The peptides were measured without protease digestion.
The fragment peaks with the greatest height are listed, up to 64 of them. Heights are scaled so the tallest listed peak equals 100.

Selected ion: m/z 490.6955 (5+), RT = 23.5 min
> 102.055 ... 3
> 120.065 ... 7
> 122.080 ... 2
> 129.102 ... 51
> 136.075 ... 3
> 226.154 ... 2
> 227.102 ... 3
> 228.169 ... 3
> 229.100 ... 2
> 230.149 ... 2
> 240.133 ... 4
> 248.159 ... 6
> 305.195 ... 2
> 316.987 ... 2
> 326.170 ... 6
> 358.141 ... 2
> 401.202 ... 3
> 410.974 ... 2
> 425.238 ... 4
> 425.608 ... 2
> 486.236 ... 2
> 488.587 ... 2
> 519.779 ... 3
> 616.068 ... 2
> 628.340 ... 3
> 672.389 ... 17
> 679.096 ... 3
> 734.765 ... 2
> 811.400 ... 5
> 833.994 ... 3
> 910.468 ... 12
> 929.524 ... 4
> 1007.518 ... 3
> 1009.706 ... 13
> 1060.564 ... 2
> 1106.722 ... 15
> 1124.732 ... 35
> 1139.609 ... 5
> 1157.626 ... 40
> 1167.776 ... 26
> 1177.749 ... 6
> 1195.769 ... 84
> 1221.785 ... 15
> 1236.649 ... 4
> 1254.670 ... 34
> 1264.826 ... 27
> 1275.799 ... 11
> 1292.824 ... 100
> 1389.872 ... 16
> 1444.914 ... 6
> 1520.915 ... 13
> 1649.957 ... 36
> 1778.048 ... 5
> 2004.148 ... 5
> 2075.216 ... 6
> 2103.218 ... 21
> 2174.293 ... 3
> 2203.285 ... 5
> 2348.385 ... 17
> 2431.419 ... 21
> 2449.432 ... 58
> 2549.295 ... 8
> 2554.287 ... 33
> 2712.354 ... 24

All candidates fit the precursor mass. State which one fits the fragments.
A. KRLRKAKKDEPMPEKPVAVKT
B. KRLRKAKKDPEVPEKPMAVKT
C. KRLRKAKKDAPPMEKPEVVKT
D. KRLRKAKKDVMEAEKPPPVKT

(C)
Matching the b and y ions to the spectrum gives 7 for A, 8 for B, 18 for C and 7 for D.

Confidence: secure
Interpreted peaks: 120.07 -> y1, 248.16 -> y2, 672.39 -> y6, 929.52 -> y8, 1060.56 -> y9, 1157.63 -> y10, 1254.67 -> y11, 1009.71 -> b8, 1124.73 -> b9, 1195.77 -> b10, 1292.82 -> b11, 1389.87 -> b12, 1520.92 -> b13, 1649.96 -> b14, 1778.05 -> b15, 2004.15 -> b17, 2103.22 -> b18, 734.77 -> b19³⁺, 102.06 -> y1-H2O, 230.15 -> y2-H2O, 1139.61 -> y10-H2O, 1106.72 -> b9-H2O, 1177.75 -> b10-H2O, 1275.80 -> b11-NH3, 1167.78 -> a10, 1264.83 -> a11, 2075.22 -> a18, 2449.43 -> parent, 226.15 -> KP internal, 227.10 -> PE internal, 228.17 -> VK internal, 229.10 -> PM internal, 326.17 -> PEV internal, 358.14 -> PME internal, 425.24 -> PEVV internal, 486.24 -> PMEK internal